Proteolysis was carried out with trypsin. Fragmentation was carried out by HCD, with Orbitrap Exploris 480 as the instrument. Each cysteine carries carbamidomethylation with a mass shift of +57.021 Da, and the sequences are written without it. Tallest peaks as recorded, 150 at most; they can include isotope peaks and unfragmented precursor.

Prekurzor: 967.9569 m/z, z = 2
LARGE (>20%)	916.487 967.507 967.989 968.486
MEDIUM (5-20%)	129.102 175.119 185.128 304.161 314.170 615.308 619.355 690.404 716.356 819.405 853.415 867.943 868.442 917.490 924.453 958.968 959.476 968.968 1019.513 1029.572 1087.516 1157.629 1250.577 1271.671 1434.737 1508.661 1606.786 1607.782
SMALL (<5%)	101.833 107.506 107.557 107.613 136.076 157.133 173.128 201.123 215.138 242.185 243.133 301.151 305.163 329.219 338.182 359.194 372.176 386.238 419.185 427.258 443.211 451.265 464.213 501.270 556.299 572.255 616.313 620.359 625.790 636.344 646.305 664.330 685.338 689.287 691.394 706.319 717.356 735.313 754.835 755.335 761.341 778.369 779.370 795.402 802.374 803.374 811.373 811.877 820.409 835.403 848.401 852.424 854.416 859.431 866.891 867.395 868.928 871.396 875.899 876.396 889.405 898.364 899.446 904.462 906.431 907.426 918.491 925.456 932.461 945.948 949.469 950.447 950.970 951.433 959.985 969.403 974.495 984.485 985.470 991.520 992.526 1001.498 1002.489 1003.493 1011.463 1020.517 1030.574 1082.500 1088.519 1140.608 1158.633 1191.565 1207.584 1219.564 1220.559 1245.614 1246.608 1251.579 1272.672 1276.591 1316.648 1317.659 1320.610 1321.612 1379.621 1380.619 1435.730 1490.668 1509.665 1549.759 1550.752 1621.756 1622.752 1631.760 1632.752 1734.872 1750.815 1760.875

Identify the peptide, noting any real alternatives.
AIEIEEYYAHTPVDER
Confidence: 99%

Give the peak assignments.
  136.076 immonium Y
  157.133 a_2+
  175.119 y_1+
  185.128 b_2+
  304.161 y_2+
  305.163 y_2+ M+1
  314.170 b_3+
  372.176 internal-EIE
  419.185 y_3+
  427.258 b_4+
  556.299 b_5+
  615.308 y_5+
  616.313 y_5+ M+1
  625.790 y_10++
  685.338 b_6+
  716.356 y_6+
  717.356 y_6+ M+1
  754.835 y_12++
  755.335 y_12++ M+1
  802.374 y_13-H2O++
  811.373 y_13++
  811.877 y_13++ M+1
  820.409 a_7+
  835.403 y_7-H2O+
  848.401 b_7+
  853.415 y_7+
  854.416 y_7+ M+1
  866.891 y_14-H2O++
  867.395 y_14-H2O++ M+1
  875.899 y_14++
  876.396 y_14++ M+1
  924.453 y_8+
  925.456 y_8+ M+1
  1011.463 b_8+
  1082.500 b_9+
  1087.516 y_9+
  1088.519 y_9+ M+1
  1191.565 a_10+
  1219.564 b_10+
  1220.559 b_10+ M+1
  1250.577 y_10+
  1251.579 y_10+ M+1
  1320.610 b_11+
  1321.612 b_11+ M+1
  1379.621 y_11+
  1380.619 y_11+ M+1
  1508.661 y_12+
  1509.665 y_12+ M+1
  1621.756 y_13+
  1622.752 y_13+ M+1
  1631.760 b_14+
  1632.752 b_14+ M+1
Further peaks fit a co-eluting peptide: SLKGDYNQLPEAPALYR, charge 2, m/z 968.00; its peaks: b_2+ 201.123, b_3+ 329.219, y_2+ 338.182, b_4+ 386.238, y_3+ 451.265, b_5+ 501.270, y_5+ 619.355, b_6+ 664.330, b_7+ 778.369, b_8+ 906.431, y_8+ 916.487, b_9+ 1019.513, y_9+ 1029.572, y_10+ 1157.629, b_11+ 1245.614, y_11+ 1271.671, b_12+ 1316.648, y_12+ 1434.737, y_13+ 1549.759, y_14+ 1606.786, y_15+ 1734.872, b_16+ 1760.875